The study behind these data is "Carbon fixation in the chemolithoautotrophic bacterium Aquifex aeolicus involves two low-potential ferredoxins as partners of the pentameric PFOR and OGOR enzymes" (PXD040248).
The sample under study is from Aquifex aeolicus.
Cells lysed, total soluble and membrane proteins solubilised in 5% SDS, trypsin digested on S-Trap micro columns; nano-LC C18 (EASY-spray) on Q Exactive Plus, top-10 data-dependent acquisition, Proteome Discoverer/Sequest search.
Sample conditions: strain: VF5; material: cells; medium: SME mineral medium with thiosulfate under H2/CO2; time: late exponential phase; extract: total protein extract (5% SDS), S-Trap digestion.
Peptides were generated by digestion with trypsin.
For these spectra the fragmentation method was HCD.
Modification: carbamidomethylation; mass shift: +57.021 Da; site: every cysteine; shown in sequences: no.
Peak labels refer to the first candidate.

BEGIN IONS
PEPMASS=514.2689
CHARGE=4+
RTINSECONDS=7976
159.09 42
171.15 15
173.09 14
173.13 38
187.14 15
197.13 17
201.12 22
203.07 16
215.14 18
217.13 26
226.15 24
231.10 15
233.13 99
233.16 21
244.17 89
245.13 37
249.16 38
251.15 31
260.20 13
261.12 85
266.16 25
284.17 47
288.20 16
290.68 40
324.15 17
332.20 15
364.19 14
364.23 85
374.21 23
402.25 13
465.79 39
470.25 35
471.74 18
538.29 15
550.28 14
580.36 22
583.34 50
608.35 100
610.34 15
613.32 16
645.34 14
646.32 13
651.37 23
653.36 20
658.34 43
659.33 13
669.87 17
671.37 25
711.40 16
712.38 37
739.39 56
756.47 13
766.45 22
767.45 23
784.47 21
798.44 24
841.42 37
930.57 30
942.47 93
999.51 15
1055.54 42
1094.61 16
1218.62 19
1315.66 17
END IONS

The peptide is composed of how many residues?
Peptide length = 16 residues.

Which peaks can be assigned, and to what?
159.09: immonium W | 266.16: y2-H2O | 284.17: y2 | 364.23: b3 | 374.21: int PYI | 470.25: y3 | 471.74: y7^2 | 580.36: a5 | 583.34: y4 | 608.35: b5 | 658.34: y10^2 | 711.40: a6 | 712.38: y5 | 739.39: b6 | 841.42: y6 | 942.47: y7 | 999.51: b8 | 1055.54: y8 | 1218.62: y9 | 1315.66: y10

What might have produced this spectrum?
ILHPFMPYITEELWHK 0.99

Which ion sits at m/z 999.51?
Identity of m/z 999.51: b8 - the first 8 residues (ILHPFMPY), charge 1+.

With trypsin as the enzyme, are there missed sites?
None.

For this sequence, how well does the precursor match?
Theory gives m/z 514.2697; the error is then -1.5 ppm.